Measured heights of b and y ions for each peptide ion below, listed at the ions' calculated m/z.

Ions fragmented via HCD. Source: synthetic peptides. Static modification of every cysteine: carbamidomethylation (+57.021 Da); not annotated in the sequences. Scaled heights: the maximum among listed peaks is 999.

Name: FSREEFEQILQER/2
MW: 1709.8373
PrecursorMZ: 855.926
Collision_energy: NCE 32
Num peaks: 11
175.119 999 y1
432.220 200 y3
545.304 200 y4
649.294 200 b5
786.447 400 y6
915.489 200 y7
925.405 200 b7
1053.464 400 b8
1062.558 400 y8
1166.548 200 b9
1320.643 200 y10

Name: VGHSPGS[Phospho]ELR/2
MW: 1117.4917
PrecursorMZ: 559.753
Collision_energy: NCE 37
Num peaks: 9
157.097 80 b2
175.119 480 y1
288.203 669 y2
294.156 999 b3
369.663 50 y6++
381.188 470 b4
417.246 140 y3
738.318 220 y6
825.350 80 y7

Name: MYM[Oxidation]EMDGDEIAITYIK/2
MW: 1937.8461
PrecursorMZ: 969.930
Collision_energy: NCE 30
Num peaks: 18
147.113 220 y1
260.197 310 y2
295.111 979 b2
423.260 450 y3
442.146 250 b3
524.308 999 y4
571.189 250 b4
637.392 350 y5
708.429 609 y6
821.513 190 y7
822.878 60 y14++
950.556 240 y8
1065.583 160 y9
1122.604 470 y10
1237.631 709 y11
1368.672 250 y12
1497.714 220 y13
1644.750 60 y14

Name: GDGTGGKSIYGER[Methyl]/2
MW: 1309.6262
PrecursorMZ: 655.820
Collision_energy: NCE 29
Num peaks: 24
173.056 20 b2
189.135 140 y1
230.077 30 b3
331.125 30 b4
375.199 80 y3
388.146 20 b5
433.740 20 y7++
462.251 30 y8++
490.762 230 y9++
538.262 210 y4
541.285 160 y10++
569.796 999 y11++
573.263 80 b7
627.310 80 y12++
651.346 130 y5
660.295 60 b8
738.378 509 y6
773.379 30 b9
866.473 100 y7
923.495 170 y8
936.442 20 b10
980.516 250 y9
1122.506 40 b12
1138.585 30 y11

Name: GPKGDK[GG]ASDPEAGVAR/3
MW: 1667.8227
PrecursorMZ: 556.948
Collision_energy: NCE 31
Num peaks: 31
155.081 40 b2
175.119 40 y1
246.156 30 y2
283.176 40 b3
345.224 20 y3
349.185 40 b6++
350.193 999 y7++
384.704 100 b7++
402.246 230 y4
407.706 50 y8++
428.220 60 b8++
455.225 70 b5
473.283 460 y5
485.733 290 b9++
486.741 10 y10++
534.259 30 b10++
598.781 80 b11++
602.326 210 y6
607.810 20 y11++
634.299 40 b12++
662.810 10 b13++
693.834 20 y13++
697.363 60 b6
699.378 929 y7
757.882 40 y14++
768.400 70 b7
814.405 110 y8
855.432 60 b8
901.437 140 y9
970.459 340 b9
972.474 40 y10

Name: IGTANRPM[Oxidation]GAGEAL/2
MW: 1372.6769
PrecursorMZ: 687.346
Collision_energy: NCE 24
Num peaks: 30
132.102 90 y1
171.113 60 b2
203.139 340 y2
272.160 80 b3
332.182 30 y3
343.198 60 b4
389.203 90 y4
457.241 30 b5
460.240 10 y5
493.248 70 b10++
517.262 70 y6
521.759 70 b11++
551.769 30 y11++
586.280 809 b12++
602.293 100 y12++
613.342 210 b6
621.798 999 b13++
630.804 110 y13++
761.350 160 y8
857.430 90 b8
914.451 20 b9
917.451 50 y9
985.488 160 b10
1031.494 90 y10
1042.510 50 b11
1102.531 50 y11
1171.552 140 b12
1203.579 20 y12
1242.590 50 b13
1260.600 50 y13

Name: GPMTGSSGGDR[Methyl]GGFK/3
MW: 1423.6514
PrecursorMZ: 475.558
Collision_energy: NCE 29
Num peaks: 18
147.113 80 y1
155.081 370 b2
286.122 40 b3
289.674 20 y5++
294.181 10 y2
387.170 40 b4
404.209 50 y8++
447.725 130 y9++
491.241 170 y10++
519.752 639 y11++
570.276 999 y12++
578.341 50 y5
635.796 519 y13++
750.389 30 y7
807.411 100 y8
894.443 90 y9
981.475 40 y10
1038.496 70 y11